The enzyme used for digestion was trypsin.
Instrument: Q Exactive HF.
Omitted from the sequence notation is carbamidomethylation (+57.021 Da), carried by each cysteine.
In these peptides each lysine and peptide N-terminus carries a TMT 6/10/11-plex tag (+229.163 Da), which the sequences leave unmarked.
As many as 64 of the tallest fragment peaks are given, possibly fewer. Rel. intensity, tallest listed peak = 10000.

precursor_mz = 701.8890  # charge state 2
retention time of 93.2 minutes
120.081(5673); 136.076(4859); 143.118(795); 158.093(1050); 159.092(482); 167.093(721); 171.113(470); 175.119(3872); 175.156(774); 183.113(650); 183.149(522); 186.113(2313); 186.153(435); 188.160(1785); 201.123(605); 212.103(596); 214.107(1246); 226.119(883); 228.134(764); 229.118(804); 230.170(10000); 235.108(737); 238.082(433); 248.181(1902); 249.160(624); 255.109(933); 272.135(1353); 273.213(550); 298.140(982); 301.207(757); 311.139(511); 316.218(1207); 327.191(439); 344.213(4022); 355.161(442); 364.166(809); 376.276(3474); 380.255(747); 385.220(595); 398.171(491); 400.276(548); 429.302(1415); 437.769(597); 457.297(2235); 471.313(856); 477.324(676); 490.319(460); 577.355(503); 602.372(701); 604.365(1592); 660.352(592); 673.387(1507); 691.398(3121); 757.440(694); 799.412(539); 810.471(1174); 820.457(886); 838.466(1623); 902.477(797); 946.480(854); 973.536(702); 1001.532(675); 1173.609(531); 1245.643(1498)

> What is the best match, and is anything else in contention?
NIFSFYLNR
Match confidence: 0.99

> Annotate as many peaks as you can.
cleaved tag: 230.170
imm(F): 120.081
imm(Y): 136.076
b1: 344.213
y1: 175.119
b4: 691.398
b2: 457.297
b5: 838.466
b3: 604.365
b4-H2O: 673.387
a2: 429.302
y2-NH3: 272.135
a1: 316.218
a5: 810.471
y1-NH3: 158.093
b5-H2O: 820.457
y7: 946.480
LN internal: 228.134
FS internal: 235.108
a6: 973.536
b6: 1001.532
y3-NH3: 385.220
y6: 799.412
FY internal: 311.139
SFY internal: 398.171

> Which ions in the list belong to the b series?
b1, b2, b3, b4, b5 and b6.

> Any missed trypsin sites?
None were missed.

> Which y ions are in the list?
y1, y6 and y7.

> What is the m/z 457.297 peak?
The signal at m/z 457.297 corresponds to b2, namely the first 2 residues (NI), charge 1+.